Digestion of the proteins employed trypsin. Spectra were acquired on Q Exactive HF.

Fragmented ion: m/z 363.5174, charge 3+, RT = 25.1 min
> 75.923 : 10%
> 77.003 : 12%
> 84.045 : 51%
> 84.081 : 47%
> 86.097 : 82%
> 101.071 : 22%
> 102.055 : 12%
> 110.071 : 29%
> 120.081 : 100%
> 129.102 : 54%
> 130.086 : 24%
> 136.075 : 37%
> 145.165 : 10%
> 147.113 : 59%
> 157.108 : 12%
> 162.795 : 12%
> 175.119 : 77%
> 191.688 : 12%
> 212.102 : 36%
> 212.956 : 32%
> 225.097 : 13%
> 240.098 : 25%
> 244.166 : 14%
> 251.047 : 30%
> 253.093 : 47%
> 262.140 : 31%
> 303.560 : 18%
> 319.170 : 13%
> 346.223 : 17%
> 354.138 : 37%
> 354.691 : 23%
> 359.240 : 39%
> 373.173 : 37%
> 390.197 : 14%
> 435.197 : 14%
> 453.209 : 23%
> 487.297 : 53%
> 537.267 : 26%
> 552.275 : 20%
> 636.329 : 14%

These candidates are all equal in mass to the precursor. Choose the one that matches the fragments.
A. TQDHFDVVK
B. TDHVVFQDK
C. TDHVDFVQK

B, TDHVVFQDK. b and y ions matched: 1 for A, 8 for B and 4 for C.

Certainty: firm
Fragment ions: 147.113 [y1], 262.140 [y2], 390.197 [y3], 537.267 [y4], 636.329 [y5], 354.138 [b3], 453.209 [b4], 552.275 [b5], 129.102 [y1-H2O], 130.086 [y1-NH3], 373.173 [y3-NH3], 435.197 [b4-H2O], 84.045 [immonium Q-NH3], 84.081 [immonium K-NH3], 101.071 [immonium Q], 110.071 [immonium H], 120.081 [immonium F]